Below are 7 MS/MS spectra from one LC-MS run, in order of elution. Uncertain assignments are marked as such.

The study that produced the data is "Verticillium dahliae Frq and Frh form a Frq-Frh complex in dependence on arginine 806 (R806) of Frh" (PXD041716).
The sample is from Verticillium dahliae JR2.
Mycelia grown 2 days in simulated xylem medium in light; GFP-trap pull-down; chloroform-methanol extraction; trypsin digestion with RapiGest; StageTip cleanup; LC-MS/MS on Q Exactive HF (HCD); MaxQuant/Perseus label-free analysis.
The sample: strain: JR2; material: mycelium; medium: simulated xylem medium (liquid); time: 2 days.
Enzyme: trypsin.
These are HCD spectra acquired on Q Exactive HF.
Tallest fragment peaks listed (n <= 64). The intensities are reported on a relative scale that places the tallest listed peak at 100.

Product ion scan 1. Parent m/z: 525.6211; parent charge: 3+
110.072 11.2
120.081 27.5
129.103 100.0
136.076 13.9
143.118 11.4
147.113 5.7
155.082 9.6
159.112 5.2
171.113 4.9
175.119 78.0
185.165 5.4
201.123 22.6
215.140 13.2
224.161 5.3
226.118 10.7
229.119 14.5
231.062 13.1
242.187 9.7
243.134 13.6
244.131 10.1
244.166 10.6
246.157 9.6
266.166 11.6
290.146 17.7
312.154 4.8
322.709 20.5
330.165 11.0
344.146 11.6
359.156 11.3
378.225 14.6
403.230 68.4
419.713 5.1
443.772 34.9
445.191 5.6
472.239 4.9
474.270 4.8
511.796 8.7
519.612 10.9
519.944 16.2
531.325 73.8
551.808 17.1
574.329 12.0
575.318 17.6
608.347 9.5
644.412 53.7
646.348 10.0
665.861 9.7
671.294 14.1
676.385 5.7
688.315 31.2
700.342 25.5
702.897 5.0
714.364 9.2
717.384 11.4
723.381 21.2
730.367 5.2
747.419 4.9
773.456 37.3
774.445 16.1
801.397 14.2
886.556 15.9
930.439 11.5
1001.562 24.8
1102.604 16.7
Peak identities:
y1: 175.12
y2: 290.15
y3: 403.23
y4: 531.33
y4++: 266.17
y5: 644.41
y5++: 322.71
y6: 773.46
y7++: 443.77
y8: 1001.56
y9: 1102.60
y9++: 551.81
y10++: 608.35
y11++: 665.86
y12++: 723.38
b2: 244.13
b3: 359.16
b4: 472.24
b6: 688.32
b7: 801.40
b8: 930.44
y6-H2O++: 378.23
y12-H2O++: 714.36
b2-H2O: 226.12
b6-NH3: 671.29
precursor-NH3+++: 519.61
DL-CO internal: 201.12
LT internal: 215.14
DL internal: 229.12
DD internal: 231.06
IK internal: 242.19
LE internal: 243.13
DLT-H2O internal: 312.15
DLT internal: 330.17
DDL internal: 344.15
DDLT internal: 445.19
precursor-NH3+++ iso1: 519.94
Candidate peptides:
#1 KDDLTDLEIKLDR with an M+1 precursor | very high

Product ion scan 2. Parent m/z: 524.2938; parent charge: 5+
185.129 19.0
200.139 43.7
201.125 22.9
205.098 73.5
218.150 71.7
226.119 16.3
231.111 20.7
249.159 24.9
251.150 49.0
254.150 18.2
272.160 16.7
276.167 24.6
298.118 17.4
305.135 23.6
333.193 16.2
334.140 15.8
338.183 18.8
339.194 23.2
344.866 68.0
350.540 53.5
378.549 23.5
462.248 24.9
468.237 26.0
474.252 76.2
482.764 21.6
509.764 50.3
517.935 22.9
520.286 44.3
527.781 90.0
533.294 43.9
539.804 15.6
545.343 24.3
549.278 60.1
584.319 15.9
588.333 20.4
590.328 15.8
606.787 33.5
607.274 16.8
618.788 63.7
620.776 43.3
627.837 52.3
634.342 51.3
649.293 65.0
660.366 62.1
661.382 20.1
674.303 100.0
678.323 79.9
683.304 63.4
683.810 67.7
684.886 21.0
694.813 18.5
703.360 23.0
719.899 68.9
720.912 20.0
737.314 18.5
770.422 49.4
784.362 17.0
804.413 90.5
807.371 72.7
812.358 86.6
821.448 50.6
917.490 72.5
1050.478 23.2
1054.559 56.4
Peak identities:
y2: 218.15
y5: 588.33
y6: 703.36
y7: 804.41
y8: 917.49
y9: 1054.56
y9++: 527.78
y10++: 584.32
y11++: 627.84
y13++: 719.90
y14++: 770.42
b8++: 482.76
y2-H2O: 200.14
y2-NH3: 201.13
b5-NH3: 590.33
b8-NH3++: 474.25
ALS-H2O internal: 254.15
ALS internal: 272.16
SIH internal: 338.18
Candidate peptides:
#1 KVEHLKDNITALSIHLTDEQIAK with an M+1 precursor | very high
Protein's organism: Verticillium dahliae

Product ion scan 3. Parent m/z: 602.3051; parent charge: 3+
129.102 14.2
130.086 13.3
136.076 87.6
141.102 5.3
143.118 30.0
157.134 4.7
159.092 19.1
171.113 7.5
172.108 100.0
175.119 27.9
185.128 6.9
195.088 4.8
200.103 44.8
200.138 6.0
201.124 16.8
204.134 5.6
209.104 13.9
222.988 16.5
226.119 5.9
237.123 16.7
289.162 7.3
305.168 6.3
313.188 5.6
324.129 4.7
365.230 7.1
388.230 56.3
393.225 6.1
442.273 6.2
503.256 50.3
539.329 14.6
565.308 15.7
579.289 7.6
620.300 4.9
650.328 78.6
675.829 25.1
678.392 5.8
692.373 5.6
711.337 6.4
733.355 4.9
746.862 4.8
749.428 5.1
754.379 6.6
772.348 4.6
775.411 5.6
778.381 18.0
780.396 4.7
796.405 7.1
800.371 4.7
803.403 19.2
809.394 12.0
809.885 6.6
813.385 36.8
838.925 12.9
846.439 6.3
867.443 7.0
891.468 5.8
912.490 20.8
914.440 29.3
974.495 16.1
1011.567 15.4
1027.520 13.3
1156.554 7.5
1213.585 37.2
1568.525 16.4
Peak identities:
y1: 175.12
y2: 289.16
y3: 388.23
y4: 503.26
y5: 650.33
y6: 813.39
y7: 914.44
y8: 1027.52
y9: 1156.55
y10: 1213.59
y11++: 675.83
y12++: 711.34
y13++: 746.86
y14++: 803.40
y15++: 838.93
b2: 200.10
b3: 313.19
b8: 778.38
b9: 891.47
b10-H2O: 974.50
a2: 172.11
AL-CO internal: 157.13
AL internal: 185.13
HG internal: 195.09
AH internal: 209.10
HGE internal: 324.13
LAAH internal: 393.23
Y immonium: 136.08
Candidate peptides:
#1 (+57.02)-AALAAHGELTYFDVNR | moderate

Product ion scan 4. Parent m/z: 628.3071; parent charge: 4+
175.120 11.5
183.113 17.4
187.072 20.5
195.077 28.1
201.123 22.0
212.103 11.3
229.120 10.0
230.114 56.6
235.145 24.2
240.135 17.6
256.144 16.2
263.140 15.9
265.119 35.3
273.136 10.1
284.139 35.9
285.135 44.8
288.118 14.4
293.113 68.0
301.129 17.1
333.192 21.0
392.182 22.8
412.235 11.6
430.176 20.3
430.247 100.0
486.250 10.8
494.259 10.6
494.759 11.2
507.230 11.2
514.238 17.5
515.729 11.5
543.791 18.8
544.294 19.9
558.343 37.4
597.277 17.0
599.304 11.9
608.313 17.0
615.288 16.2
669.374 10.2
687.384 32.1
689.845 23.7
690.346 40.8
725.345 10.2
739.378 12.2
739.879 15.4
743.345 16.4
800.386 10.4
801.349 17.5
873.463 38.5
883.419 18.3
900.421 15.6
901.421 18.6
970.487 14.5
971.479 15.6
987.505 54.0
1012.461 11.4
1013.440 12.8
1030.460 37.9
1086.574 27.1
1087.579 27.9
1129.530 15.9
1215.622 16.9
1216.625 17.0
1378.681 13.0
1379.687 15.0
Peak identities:
y2: 333.19
y3: 430.25
y4: 558.34
y5: 687.38
y6: 873.46
y7: 987.51
y7++: 494.26
y8: 1086.57
y8++: 543.79
y9: 1215.62
y9++: 608.31
y10: 1378.68
y10++: 689.85
y11++: 739.38
b2: 230.11
b4: 514.24
b5: 615.29
b6: 743.35
b8: 901.42
b9: 1030.46
b9++: 515.73
b10: 1129.53
y3-H2O: 412.24
y5-H2O: 669.37
y7-NH3: 970.49
y9-H2O++: 599.30
b2-H2O: 212.10
b5-H2O: 597.28
b6-H2O: 725.35
b9-NH3: 1013.44
a4: 486.25
GE internal: 187.07
EV-CO internal: 201.12
EV internal: 229.12
VY-CO internal: 235.15
PW-CO internal: 256.14
VY internal: 263.14
YE-CO internal: 265.12
NW-CO internal: 273.14
PW internal: 284.14
FH internal: 285.14
TGE internal: 288.12
YE internal: 293.11
NW internal: 301.13
EVY internal: 392.18
NWE internal: 430.18
y7++ iso1: 494.76
y8++ iso1: 544.29
y10++ iso1: 690.35
y11++ iso1: 739.88
y8 iso1: 1087.58
y9 iso1: 1216.63
y10 iso1: 1379.69
Candidate peptides:
#1 TQFHTQTGEVYEVNWEKPWK with an M+3 precursor | very high
Protein's organism: Verticillium dahliae

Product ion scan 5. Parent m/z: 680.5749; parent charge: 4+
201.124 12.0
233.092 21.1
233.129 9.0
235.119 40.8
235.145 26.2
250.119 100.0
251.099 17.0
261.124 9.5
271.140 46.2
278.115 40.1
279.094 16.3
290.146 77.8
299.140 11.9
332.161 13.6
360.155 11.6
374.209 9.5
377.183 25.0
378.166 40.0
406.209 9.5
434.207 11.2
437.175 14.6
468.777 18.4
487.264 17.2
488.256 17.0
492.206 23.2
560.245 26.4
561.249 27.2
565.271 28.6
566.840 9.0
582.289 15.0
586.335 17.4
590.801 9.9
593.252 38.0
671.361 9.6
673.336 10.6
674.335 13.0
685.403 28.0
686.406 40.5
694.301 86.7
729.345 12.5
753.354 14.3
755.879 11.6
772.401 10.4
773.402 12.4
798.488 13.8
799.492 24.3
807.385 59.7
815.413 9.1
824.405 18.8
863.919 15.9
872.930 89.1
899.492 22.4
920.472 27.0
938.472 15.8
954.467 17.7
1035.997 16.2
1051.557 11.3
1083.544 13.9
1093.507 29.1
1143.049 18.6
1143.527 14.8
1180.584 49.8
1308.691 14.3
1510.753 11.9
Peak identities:
y2: 290.15
y4: 492.21
y5: 593.25
y6: 694.30
y7: 807.39
y8: 920.47
y9: 1083.54
y10: 1180.58
y10++: 590.80
y11: 1308.69
y13: 1510.75
y13++: 755.88
y14++: 824.41
y15++: 872.93
y15+++: 582.29
y16++: 954.47
y17++: 1036.00
y18++: 1093.51
y18+++: 729.35
y19++: 1143.05
b3: 271.14
b4: 434.21
y14-H2O++: 815.41
y15-H2O++: 863.92
a4: 406.21
YP-CO internal: 233.13
PH internal: 235.12
NY-CO internal: 250.12
YP internal: 261.12
NY internal: 278.12
PYL internal: 374.21
VNY internal: 377.18
YVD internal: 378.17
YYPH internal: 561.25
PHSDK internal: 565.27
Candidate peptides:
#1 GVNYVDYYPHSDKPYLLTTSDDR with an M+1 precursor | very high
Protein's organism: Verticillium dahliae

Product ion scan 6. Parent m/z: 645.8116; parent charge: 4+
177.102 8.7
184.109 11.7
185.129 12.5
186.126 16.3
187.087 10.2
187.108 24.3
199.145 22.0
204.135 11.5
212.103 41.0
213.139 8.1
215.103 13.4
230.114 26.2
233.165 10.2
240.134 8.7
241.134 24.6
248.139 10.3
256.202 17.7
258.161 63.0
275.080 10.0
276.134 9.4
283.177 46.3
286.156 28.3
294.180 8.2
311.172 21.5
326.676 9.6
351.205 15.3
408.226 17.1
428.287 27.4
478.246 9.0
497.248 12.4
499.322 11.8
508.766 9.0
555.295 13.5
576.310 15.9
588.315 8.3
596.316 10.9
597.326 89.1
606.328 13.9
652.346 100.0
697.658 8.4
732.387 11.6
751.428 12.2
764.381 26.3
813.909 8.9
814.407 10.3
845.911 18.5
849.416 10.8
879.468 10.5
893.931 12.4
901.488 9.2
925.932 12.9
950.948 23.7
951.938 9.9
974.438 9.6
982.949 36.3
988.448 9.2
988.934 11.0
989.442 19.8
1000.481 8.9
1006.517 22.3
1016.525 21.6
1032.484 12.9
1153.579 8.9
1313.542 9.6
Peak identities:
y2: 294.18
y3: 351.21
y4: 408.23
y5: 555.30
y6: 652.35
y6++: 326.68
y7: 751.43
y8: 879.47
y9: 1016.53
y9++: 508.77
y10: 1153.58
y13++: 764.38
y14++: 845.91
y15++: 925.93
y16++: 982.95
y17++: 1032.48
b3: 230.11
y14-CH4SO++: 813.91
y15-CH4SO++: 893.93
y16-CH4SO++: 950.95
y16-NH3++: 974.44
y17-CH4SO++: 1000.48
b3-H2O: 212.10
b4-H2O: 311.17
b5-H2O: 497.25
b6-H2O: 596.32
y14-CH4SO++ iso1: 814.41
Candidate peptides:
#1 AGTVWVNC(+57.02)YNM(+15.99)LHHQVPFGGFK with an M+2 precursor | very high
Protein's organism: Verticillium dahliae

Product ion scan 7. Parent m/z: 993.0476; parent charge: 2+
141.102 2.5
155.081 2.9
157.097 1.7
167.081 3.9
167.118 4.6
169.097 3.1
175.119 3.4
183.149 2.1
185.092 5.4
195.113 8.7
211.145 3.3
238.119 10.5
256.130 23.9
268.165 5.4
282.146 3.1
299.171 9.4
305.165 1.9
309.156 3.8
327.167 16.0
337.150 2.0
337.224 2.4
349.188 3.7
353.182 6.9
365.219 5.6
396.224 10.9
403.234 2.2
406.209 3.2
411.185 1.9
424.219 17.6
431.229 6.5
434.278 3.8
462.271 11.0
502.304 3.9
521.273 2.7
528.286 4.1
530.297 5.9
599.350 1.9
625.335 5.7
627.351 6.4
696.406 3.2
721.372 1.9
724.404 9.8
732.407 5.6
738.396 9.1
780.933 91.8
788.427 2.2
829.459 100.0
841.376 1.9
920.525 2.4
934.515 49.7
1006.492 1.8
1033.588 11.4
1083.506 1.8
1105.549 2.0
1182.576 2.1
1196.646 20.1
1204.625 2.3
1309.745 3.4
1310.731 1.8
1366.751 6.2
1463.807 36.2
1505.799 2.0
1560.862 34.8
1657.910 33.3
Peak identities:
y1: 175.12
y6: 738.40
y8: 934.52
y9: 1033.59
y10: 1196.65
y12: 1366.75
y13: 1463.81
y13++: 732.41
y14: 1560.86
y14++: 780.93
y15: 1657.91
y15++: 829.46
b2: 185.09
b3: 256.13
b4: 327.17
b5: 424.22
b6: 521.27
b9: 788.43
y6-NH3: 721.37
b2-H2O: 167.08
b3-H2O: 238.12
b4-H2O: 309.16
b5-H2O: 406.21
a2: 157.10
a4: 299.17
a5: 396.22
AP-CO internal: 141.10
PG internal: 155.08
PP-CO internal: 167.12
AP internal: 169.10
PP internal: 195.11
PGI internal: 268.17
PPPG internal: 349.19
PPGI internal: 365.22
PGIY internal: 431.23
PPPGI internal: 462.27
PPGIY internal: 528.29
PGIYV internal: 530.30
PPPGIY internal: 625.34
PPGIYV internal: 627.35
Candidate peptides:
#1 PSAAPPPGIYVPVPTFFAR with an M+1 precursor | very high
Protein's organism: Verticillium dahliae